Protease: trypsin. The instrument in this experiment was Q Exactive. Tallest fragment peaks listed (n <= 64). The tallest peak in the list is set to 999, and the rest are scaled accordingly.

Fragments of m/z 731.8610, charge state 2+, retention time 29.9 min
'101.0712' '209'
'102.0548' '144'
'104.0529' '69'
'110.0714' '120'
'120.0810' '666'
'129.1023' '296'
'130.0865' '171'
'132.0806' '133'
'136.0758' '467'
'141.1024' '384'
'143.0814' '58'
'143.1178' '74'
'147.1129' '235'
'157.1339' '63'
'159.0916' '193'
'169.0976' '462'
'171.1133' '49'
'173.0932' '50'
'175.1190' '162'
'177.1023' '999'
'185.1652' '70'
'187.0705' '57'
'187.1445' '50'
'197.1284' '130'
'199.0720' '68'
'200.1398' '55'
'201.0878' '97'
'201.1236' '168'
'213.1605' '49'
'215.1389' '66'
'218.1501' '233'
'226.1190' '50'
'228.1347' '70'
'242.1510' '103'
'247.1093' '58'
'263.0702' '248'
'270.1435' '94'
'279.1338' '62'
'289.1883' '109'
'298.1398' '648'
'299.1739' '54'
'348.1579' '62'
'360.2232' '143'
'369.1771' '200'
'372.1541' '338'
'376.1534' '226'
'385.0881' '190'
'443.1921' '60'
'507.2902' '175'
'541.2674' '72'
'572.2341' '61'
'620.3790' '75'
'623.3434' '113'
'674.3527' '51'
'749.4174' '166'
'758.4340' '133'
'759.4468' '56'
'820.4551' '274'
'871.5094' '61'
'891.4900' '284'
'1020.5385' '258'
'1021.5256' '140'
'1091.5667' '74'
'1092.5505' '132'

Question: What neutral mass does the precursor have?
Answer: 1461.707 Da [(m/z − 1.00728) × 2].

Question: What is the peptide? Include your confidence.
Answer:
1. [-17.0265]-QYPAEAAELFAAAK (very likely, 90%)

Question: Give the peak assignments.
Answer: imm. Q 101.07 | imm. E 102.05 | imm. F 120.08 | y1-H2O 129.10 | y1-NH3 130.09 | imm. Y 136.08 | y1 147.11 | y2-H2O 200.14 | y2-NH3 201.12 | y2 218.15 | a2 247.11 | y3 289.19 | int(PAE) 298.14 | y4 360.22 | int(PAEA) 369.18 | b3 372.15 | b4 443.19 | y5 507.29 | b5 572.23 | y6 620.38 | y7 749.42 | y8 820.46 | y9 891.49 | y10 1020.54 | y11 1091.57

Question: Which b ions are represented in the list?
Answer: b3, b4 and b5.

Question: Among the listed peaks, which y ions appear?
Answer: y1, y2, y3, y4, y5, y6, y7, y8, y9, y10 and y11.